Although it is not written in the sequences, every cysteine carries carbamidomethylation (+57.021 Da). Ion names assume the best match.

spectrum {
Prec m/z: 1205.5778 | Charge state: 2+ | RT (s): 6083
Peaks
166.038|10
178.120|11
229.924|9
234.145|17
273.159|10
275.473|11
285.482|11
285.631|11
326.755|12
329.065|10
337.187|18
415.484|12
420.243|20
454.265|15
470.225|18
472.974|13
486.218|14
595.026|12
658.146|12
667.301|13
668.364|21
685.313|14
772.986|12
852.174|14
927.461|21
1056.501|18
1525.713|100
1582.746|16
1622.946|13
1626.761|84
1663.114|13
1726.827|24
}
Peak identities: y2 (234.145) | y4 (420.243) | internal PSGDI (470.225) | b7-18 (667.301) | y6 (668.364) | b7 (685.313) | y8 (927.461) | y9 (1056.501) | y14 (1525.713) | y15 (1626.761)
Possible identities: {"SQSEGPVVTPSGDIEMQTFSVSK": 0.90}
Modifications: none
Monoisotopic mass: 2409.1370 Da
Matched intensity: 53%
Cleavages seen: 8 of 22
Source protein: Anion exchange protein (SLC4A1, A0A671YQ03)
Residues: 176-198
Species: Sparus aurata
Precursor neutral mass: 2409.141 Da

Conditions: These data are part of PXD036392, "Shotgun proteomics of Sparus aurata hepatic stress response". Organism of origin: Sparus aurata. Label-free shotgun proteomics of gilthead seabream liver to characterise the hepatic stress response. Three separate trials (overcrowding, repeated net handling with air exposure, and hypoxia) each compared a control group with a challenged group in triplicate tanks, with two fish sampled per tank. Digestion of the proteins employed trypsin. Spectra were acquired on Q Exactive.